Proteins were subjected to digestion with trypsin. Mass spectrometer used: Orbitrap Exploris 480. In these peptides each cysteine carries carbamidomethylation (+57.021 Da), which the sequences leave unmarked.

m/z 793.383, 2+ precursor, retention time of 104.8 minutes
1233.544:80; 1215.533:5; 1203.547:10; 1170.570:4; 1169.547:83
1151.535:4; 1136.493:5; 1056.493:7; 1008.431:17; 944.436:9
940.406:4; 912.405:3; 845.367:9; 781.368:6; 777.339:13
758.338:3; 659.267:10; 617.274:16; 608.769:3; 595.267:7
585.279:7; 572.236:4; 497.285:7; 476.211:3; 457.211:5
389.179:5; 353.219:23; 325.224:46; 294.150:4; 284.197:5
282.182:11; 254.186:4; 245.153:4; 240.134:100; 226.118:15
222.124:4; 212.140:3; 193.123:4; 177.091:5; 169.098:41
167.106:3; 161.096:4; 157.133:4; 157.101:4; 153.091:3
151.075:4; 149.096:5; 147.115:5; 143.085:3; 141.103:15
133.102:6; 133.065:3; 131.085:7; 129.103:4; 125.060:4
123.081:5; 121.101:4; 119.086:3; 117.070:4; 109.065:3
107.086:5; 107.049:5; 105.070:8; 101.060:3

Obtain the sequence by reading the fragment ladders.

A precursor at m/z 793.383 with charge 2+ means a neutral mass of 1584.751 Da.

The y-ion series, read from the C-terminus, with a start of 19.018 (water plus a proton):
y1 147.115: +128.097 = K
y2 294.150: +147.035 = M(+15.99)
y3 457.211: +163.061 = Y
y4 572.236: +115.025 = D
y5 659.267: +87.031 = S
y6 758.338: +99.071 = V
y7 845.367: +87.029 = S
y8 1008.431: +163.064 = Y
y9 1136.493: +128.062 = Q
y10 1233.544: +97.051 = P
Mass difference, last y ion to MH+: 352.21 = a gap, left open

b series, reading in from the N-terminus, initial value a proton (1.007):
b2 169.098: +168.091 = a gap, perhaps A + P
b3 240.134: +71.036 = A
b4 353.219: +113.085 = L/I

These steps get as far as [168.091]ALPQYSVSDYM[Oxidation]K, leaving the gaps open. Any L could be I.

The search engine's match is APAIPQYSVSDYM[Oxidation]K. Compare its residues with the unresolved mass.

AP accounts for the 168.091 gap (calc. 168.090).
Calculated mass 1584.749 Da; observed 1584.751 Da.

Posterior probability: 99%
Explained peaks: 147.115 -> y1, 294.150 -> y2, 457.211 -> y3, 572.236 -> y4, 659.267 -> y5, 758.338 -> y6, 845.367 -> y7, 1008.431 -> y8, 1136.493 -> y9, 1233.544 -> y10, 617.274 -> y10++, 169.098 -> b2, 240.134 -> b3, 353.219 -> b4, 129.103 -> y1-H2O, 781.368 -> y7-CH4SO, 944.436 -> y8-CH4SO, 1169.547 -> y10-CH4SO, 1215.533 -> y10-H2O, 585.279 -> y10-CH4SO++, 608.769 -> y10-NH3++, 222.124 -> b3-H2O, 141.103 -> a2, 212.140 -> a3, 325.224 -> a4, 226.118 -> internal-PQ, 282.182 -> internal-PAI, 389.179 -> internal-PQY, 476.211 -> internal-PQYS